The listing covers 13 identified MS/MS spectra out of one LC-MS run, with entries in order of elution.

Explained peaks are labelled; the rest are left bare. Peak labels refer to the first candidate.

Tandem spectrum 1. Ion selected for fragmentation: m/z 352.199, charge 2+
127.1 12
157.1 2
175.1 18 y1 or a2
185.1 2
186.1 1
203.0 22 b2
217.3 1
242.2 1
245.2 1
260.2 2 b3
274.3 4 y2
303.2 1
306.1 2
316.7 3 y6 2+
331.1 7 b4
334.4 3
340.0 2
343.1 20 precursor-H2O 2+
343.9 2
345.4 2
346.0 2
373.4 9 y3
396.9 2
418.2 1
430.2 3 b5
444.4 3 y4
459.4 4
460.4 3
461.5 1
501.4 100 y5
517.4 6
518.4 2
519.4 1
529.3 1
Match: AMGAVVR, almost certain
Modifications: none
Chemical formula: C29H54N10O8S
Species: Magallana gigas
Neutral mass: 702.383 Da

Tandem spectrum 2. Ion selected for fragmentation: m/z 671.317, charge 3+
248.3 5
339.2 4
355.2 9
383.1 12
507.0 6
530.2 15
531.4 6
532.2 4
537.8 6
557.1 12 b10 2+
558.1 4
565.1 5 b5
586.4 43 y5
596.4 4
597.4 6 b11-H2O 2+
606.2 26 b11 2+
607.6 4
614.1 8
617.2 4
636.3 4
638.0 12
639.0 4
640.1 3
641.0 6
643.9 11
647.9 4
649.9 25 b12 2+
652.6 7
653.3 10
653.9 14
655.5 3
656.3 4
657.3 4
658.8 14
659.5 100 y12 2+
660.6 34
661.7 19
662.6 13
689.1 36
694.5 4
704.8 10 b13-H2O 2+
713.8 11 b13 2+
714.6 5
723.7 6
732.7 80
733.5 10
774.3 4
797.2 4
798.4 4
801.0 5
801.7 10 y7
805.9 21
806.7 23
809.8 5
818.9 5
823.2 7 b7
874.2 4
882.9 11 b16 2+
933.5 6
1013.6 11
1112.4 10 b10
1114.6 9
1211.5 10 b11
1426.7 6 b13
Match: QFTSTEESSDVSQPLQTK, highly likely
Modifications: none
Chemical formula: C84H134N22O35
Neutral mass: 2010.929 Da

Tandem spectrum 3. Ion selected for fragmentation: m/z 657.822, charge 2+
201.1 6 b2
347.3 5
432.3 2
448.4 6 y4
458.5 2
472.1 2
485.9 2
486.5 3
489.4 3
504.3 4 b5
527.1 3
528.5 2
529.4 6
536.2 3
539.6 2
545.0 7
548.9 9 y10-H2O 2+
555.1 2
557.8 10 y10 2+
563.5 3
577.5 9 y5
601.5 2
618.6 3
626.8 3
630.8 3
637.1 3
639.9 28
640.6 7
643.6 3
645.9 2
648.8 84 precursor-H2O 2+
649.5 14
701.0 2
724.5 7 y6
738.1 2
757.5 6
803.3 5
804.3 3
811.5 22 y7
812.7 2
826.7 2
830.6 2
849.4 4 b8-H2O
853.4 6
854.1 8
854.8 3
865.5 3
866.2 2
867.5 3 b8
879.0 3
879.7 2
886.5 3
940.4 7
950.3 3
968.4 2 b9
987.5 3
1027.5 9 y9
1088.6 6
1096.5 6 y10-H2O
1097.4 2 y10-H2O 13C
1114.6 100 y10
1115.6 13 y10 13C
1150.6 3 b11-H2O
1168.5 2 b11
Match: TVSSESFETSLK, almost certain
Modifications: none
Chemical formula: C56H91N13O23
Species: Magallana gigas
Neutral mass: 1313.629 Da

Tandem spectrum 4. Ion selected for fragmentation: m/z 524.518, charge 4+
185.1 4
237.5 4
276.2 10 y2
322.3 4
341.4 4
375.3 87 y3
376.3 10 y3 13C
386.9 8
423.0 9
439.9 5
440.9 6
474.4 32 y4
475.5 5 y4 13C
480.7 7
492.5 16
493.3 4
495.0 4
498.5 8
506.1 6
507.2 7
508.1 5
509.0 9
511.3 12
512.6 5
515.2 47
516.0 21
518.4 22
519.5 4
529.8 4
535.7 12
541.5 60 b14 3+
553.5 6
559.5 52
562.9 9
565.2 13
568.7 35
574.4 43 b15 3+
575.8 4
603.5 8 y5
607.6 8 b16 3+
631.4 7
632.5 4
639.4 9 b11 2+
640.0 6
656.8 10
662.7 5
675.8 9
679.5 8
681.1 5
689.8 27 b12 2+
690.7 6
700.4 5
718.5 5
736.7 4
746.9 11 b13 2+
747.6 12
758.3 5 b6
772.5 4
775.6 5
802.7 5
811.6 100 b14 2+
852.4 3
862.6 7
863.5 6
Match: TNKWIDVHDPATNEVVTR, almost certain
Modifications: none
Chemical formula: C91H143N27O30
Neutral mass: 2094.043 Da

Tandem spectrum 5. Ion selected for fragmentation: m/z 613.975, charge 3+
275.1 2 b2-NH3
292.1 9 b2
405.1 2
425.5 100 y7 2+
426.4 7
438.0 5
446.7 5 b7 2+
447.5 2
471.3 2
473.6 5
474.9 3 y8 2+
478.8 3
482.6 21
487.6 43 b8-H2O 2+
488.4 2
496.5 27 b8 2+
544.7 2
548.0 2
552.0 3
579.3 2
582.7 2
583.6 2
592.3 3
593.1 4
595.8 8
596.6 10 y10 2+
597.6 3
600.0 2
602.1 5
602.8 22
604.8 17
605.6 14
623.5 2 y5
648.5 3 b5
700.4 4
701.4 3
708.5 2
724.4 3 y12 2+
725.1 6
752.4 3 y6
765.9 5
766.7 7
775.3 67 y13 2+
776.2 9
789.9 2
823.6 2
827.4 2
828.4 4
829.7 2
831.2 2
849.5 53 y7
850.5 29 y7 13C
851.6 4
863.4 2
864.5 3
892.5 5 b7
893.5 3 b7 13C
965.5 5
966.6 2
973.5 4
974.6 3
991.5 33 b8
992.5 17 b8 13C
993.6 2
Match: YQTVRDEVPEEALYK, almost certain
Modifications: none
Chemical formula: C82H126N20O28
Neutral mass: 1838.903 Da

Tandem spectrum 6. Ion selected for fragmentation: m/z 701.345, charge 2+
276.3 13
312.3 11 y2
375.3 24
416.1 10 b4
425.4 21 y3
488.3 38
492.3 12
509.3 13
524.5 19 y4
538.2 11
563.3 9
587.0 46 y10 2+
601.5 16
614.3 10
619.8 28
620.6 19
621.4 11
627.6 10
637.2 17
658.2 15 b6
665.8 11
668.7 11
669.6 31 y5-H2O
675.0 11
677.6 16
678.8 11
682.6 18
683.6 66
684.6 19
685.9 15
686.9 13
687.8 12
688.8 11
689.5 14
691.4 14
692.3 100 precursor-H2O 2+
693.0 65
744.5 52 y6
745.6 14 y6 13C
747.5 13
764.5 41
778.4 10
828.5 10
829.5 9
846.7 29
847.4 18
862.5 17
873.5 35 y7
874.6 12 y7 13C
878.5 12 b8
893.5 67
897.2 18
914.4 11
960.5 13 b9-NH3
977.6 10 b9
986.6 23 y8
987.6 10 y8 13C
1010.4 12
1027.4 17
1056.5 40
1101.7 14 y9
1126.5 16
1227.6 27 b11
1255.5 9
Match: NDADLEGYVIHR, highly likely
Modifications: none
Chemical formula: C60H92N18O21
Neutral mass: 1400.675 Da

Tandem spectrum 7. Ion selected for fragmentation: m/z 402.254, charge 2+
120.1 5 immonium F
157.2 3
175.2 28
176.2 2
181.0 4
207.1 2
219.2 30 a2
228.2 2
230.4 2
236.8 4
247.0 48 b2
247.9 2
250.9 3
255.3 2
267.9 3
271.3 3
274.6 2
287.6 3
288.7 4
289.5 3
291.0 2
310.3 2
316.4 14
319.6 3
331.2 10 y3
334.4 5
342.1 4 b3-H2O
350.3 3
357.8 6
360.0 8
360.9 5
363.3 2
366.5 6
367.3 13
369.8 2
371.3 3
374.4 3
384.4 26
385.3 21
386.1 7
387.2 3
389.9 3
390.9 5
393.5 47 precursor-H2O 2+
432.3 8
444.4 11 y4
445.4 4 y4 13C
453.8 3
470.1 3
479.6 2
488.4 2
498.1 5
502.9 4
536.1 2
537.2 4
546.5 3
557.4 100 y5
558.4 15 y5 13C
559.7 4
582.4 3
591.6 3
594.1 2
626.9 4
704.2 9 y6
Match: VFLIPSK, highly likely
Modifications: none
Chemical formula: C40H66N8O9
Neutral mass: 802.493 Da

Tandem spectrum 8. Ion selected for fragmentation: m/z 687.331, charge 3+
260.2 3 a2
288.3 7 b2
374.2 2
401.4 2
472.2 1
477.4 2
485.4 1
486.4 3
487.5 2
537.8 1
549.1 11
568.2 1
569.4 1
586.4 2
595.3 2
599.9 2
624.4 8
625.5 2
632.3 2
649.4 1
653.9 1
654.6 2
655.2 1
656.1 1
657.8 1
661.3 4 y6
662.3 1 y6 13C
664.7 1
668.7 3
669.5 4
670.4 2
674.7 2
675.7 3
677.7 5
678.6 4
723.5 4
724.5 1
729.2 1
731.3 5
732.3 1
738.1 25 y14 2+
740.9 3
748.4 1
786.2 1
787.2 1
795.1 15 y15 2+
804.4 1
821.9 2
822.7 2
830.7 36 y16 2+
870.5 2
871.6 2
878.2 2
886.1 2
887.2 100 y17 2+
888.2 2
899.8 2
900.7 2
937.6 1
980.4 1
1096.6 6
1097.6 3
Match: TWLANPGMDDKGLGEQATR, almost certain
Modifications: none
Chemical formula: C87H138N26O30S
Neutral mass: 2058.971 Da

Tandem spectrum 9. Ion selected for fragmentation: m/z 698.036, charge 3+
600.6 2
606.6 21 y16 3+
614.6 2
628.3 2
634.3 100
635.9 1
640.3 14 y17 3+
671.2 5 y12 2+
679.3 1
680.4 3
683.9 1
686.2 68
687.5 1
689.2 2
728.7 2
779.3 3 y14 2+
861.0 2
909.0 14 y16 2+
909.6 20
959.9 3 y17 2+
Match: SSTPYTDLPTVHYSILGLK, highly likely
Modifications: none
Chemical formula: C96H150N22O30
Neutral mass: 2091.086 Da

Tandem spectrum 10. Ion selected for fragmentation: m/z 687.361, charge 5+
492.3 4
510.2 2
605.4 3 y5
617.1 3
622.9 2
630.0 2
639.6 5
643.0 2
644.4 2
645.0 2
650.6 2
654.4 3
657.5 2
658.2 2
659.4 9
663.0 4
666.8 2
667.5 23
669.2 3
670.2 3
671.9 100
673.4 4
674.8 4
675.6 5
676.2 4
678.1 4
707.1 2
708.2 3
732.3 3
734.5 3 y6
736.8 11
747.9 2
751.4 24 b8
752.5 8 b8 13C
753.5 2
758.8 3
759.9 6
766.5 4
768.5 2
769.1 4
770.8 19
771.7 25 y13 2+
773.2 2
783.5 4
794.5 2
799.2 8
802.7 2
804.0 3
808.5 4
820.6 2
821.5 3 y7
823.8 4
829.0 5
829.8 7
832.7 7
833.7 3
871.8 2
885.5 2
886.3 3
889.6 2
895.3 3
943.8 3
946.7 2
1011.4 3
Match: AAVIHGSDLRDMTPAQIDEVLKNHSEIVFAR, highly likely
Modifications: none
Chemical formula: C149H242N44O47S
Species: Magallana gigas
Neutral mass: 3431.769 Da

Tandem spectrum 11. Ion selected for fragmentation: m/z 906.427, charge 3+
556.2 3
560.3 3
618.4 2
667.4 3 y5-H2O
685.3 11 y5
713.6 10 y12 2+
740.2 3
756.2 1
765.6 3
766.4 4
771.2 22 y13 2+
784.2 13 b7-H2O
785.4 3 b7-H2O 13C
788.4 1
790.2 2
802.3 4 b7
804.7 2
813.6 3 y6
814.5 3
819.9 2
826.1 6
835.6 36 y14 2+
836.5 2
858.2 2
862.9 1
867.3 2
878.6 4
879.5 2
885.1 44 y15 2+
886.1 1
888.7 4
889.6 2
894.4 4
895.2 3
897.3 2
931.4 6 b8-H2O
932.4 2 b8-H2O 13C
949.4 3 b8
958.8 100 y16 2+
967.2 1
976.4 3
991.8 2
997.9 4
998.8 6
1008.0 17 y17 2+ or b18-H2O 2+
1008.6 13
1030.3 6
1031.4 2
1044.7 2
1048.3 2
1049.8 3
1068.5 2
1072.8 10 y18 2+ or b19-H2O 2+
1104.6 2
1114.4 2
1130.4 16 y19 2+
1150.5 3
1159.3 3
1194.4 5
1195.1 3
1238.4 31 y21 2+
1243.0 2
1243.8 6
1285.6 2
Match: ELSEDEVFVEDPSELEGKEVYFK, almost certain
Modifications: none
Chemical formula: C122H181N25O45
Neutral mass: 2716.259 Da

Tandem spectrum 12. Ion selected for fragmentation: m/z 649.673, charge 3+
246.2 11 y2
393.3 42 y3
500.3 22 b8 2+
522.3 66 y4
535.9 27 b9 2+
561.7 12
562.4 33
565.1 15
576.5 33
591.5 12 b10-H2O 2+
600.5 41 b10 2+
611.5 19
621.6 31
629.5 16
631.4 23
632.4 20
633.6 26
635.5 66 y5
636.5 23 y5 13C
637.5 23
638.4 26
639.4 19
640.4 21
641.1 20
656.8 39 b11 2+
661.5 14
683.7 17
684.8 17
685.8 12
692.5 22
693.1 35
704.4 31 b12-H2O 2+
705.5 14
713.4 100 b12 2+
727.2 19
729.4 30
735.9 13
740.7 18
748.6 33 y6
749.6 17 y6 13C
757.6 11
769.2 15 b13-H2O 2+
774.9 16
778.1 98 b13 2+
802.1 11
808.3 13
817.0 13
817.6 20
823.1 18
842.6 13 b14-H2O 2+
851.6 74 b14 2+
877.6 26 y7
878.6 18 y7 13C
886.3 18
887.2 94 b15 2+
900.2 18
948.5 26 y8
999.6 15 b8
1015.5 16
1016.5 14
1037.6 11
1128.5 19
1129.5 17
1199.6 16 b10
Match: HIYTQDQIAEIIEFAR, almost certain
Modifications: none
Chemical formula: C88H135N23O27
Neutral mass: 1945.997 Da

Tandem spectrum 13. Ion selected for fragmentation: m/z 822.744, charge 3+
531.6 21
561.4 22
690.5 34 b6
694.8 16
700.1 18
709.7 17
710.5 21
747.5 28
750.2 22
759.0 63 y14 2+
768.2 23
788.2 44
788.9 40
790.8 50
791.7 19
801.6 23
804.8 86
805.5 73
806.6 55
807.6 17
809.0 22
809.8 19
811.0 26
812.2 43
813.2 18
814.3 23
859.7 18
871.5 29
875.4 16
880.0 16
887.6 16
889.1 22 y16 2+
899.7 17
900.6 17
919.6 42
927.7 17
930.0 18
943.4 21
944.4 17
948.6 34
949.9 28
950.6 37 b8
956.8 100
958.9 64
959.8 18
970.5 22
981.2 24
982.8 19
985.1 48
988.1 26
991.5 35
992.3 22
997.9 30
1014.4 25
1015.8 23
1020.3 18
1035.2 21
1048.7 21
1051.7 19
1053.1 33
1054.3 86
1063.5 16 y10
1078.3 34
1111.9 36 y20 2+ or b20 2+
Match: DQFEGLFIQPVEGALQYATDPK, highly likely
Modifications: none
Chemical formula: C113H168N26O36
Neutral mass: 2465.210 Da

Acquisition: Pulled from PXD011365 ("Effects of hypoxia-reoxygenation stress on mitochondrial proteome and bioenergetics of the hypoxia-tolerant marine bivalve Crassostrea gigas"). Taxon: Magallana gigas. Sample details: material: gill mitochondria. Proteins were subjected to digestion with trypsin. Fragmentation used: CID. Fragments were measured at unit resolution, so match them within 0.5 m/z.